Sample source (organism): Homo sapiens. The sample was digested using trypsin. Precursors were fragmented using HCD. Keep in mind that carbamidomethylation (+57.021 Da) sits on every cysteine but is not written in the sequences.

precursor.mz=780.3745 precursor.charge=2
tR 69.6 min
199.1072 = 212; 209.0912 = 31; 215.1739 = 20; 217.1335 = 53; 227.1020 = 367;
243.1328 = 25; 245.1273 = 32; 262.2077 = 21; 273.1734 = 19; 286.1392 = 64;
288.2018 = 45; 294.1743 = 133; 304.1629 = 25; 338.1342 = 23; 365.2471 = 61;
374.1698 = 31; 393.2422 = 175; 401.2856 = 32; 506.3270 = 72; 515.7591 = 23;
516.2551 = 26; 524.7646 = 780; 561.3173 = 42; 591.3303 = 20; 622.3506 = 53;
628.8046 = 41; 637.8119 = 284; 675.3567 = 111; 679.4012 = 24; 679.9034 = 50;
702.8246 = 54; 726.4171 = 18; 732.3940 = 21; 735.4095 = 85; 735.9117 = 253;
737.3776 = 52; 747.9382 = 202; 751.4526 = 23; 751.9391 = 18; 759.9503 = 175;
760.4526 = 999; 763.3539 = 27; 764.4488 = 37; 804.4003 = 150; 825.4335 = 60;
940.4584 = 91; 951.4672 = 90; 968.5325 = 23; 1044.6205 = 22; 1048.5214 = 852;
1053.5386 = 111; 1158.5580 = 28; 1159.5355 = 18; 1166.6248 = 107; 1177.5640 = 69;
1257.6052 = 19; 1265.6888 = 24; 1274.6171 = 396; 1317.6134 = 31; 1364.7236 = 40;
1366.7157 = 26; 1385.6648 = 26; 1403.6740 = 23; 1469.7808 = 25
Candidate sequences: {"[Carbamyl]-IEPEPFENCLLR": "firm"}
Formula: C68H106N18O22S
Explained intensity: 53%
Cleavages seen: 9 of 11
Source protein: Glutathione synthetase (GSS, P48637)
Neutral mass: 1558.734 Da
Residues whose order the peaks leave open: I1-E2, L11-R12
Peak annotations:
199.11  internal EP-28
209.09  internal EP-18
217.13  internal PF-28
227.10  internal EP
245.13  internal PF
286.14  b2
288.20  y2
374.17  internal EPF
401.29  y3
515.76  y8-18^2
516.26  y8-17^2
524.76  y8^2
561.32  y4
628.80  y10-18^2
637.81  y10^2
675.36  y5
804.40  y6
951.47  y7
1048.52  y8
1177.56  y9
1274.62  y10